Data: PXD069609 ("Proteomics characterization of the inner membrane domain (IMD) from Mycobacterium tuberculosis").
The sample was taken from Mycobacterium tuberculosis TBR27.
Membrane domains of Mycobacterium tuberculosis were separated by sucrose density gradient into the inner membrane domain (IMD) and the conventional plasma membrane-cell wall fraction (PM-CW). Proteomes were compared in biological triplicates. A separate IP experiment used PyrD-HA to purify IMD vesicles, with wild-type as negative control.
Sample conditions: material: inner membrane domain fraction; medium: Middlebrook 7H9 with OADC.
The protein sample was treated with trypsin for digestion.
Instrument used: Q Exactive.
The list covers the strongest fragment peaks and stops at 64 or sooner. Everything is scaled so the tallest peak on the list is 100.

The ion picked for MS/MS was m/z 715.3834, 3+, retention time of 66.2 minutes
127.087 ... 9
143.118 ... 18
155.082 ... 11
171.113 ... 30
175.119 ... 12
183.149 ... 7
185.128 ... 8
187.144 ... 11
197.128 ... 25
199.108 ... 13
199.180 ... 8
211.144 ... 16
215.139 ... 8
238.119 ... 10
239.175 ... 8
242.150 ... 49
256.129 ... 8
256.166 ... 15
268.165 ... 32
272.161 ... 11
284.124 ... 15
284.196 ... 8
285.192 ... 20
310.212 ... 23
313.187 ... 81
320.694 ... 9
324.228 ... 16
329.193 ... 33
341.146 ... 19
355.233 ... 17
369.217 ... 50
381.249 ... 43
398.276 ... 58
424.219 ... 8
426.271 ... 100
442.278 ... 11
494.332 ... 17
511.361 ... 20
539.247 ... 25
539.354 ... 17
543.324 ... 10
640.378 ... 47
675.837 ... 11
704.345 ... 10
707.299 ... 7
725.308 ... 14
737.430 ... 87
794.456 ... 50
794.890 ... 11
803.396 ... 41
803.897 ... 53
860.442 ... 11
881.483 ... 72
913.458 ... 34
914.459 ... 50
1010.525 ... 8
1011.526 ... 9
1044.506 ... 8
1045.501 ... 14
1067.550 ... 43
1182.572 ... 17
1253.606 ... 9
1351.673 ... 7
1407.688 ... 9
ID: GLAALIPTGPADGESGPPTLGPR
Certainty: 0.99
Also possible: none close
Error: +0.5 ppm; Share of listed intensity explained: 73%; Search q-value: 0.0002; Protein match: Probable chromosome-partitioning protein ParB (parB, P9WIJ9); Location: 14-36; Taxon: Mycobacterium tuberculosis; Precursor neutral mass: 2143.128 Da; Order not shown by the fragments: G1-L2, P7-T8, S15-G16, G21-P22
Explained peaks:
GP-CO internal 127.09
a2 143.12
GP internal 155.08
b2 171.11
y1 175.12
IP-CO internal 183.15
LA internal 185.13
TL-CO internal 187.14
TL-H2O internal 197.13
PT internal 199.11
IP internal 211.14
TL internal 215.14
PTG-H2O internal 238.12
b3 242.15
PTG internal 256.13
LAA internal 256.17
LGP internal 268.17
TLG internal 272.16
PAD internal 284.12
a4 285.19
b4 313.19
y6²⁺ 320.69
LIP internal 324.23
y3 329.19
GPAD internal 341.15
y7²⁺ 369.22
a5 398.28
PTGPA internal 424.22
b5 426.27
y4 442.28
a6 511.36
PTGPAD internal 539.25
b6 539.35
y5 543.32
y6 640.38
y14²⁺ 675.84
y15²⁺ 704.35
y17-NH3²⁺ 794.89
y17²⁺ 803.40
y17²⁺ 13C 803.90
y9 881.48
y10 1010.53
y10 13C 1011.53
y11 1067.55
y12 1182.57
y13 1253.61